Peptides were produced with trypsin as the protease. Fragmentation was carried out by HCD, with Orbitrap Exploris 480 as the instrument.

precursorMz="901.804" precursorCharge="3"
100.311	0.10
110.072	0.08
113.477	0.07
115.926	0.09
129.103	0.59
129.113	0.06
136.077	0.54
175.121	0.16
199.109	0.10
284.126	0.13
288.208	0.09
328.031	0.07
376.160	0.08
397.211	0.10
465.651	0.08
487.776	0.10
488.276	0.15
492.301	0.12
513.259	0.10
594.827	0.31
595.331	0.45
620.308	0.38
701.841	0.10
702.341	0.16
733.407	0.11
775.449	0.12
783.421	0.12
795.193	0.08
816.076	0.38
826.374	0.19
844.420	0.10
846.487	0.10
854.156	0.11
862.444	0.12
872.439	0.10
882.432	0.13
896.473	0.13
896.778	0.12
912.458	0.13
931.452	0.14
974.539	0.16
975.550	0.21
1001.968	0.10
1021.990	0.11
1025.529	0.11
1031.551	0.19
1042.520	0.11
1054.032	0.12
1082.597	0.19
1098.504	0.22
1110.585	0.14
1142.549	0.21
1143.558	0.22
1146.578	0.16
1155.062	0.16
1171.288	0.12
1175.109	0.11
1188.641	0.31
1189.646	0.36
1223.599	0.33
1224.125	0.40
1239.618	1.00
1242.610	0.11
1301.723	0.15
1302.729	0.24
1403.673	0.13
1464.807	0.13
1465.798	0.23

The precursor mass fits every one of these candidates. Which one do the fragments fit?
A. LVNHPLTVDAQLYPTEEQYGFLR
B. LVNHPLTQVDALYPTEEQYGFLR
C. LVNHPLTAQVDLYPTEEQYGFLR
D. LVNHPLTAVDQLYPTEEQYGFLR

Final answer: C, LVNHPLTAQVDLYPTEEQYGFLR.

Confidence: 99%
Marked peaks:
immonium H: 110.072
immonium R: 129.113
immonium Y: 136.077
y1+: 175.121
y2+: 288.208
b9++: 487.776
y4+: 492.301
b11++: 594.827
b11++ 13C: 595.331
y10++: 620.308
y11++: 701.841
y11++ 13C: 702.341
b7+: 775.449
y6+: 783.421
b8+: 846.487
b16++: 896.473
y7+: 912.458
b9+: 974.539
y9+: 1142.549
y9+ 13C: 1143.558
b11+: 1188.641
b11+ 13C: 1189.646
y10+: 1239.618
b12+: 1301.723
b12+ 13C: 1302.729
b13+: 1464.807